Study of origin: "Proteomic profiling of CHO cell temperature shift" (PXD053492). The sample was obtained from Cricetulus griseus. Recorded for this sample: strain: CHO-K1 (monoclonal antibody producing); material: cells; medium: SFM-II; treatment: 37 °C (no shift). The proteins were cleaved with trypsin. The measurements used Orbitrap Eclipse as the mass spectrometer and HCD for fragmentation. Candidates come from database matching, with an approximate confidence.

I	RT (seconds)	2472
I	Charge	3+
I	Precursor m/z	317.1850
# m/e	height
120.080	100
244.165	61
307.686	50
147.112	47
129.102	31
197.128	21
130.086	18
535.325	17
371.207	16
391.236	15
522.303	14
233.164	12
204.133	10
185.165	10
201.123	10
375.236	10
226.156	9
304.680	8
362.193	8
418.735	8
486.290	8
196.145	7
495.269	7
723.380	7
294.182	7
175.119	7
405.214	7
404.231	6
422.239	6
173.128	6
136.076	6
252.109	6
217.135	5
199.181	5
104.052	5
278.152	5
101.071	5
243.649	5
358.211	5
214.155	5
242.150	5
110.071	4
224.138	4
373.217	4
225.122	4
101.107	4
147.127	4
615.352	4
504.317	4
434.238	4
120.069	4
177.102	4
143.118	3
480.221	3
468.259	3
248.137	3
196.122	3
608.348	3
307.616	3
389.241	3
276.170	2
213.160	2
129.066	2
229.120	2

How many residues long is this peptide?
The peptide has 8 residues.

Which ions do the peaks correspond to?
101.11 = Imm-K, 110.07 = Imm-H, 129.10 = y1-H2O, 130.09 = y1-NH3, 147.11 = y1, 199.18 = a2, 226.16 = y2-H2O, 244.17 = y2, 248.14 = y4++, 304.68 = y5++, 358.21 = y3, 362.19 = y6++, 418.74 = y7++, 480.22 = internal DLHN, 495.27 = y4, 608.35 = y5, 723.38 = y6

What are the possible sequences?
LLDLHNPK, high, 99%

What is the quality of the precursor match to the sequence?
Theoretical m/z 317.1870; mass error -6.4 ppm.

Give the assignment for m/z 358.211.
At m/z 358.211 the ion is y3, which denotes the last 3 residues (NPK), charge 1+.

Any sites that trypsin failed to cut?
There are none.

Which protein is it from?
peptidylprolyl isomerase (Fkbp9, G3HMQ0), residues 250 to 257.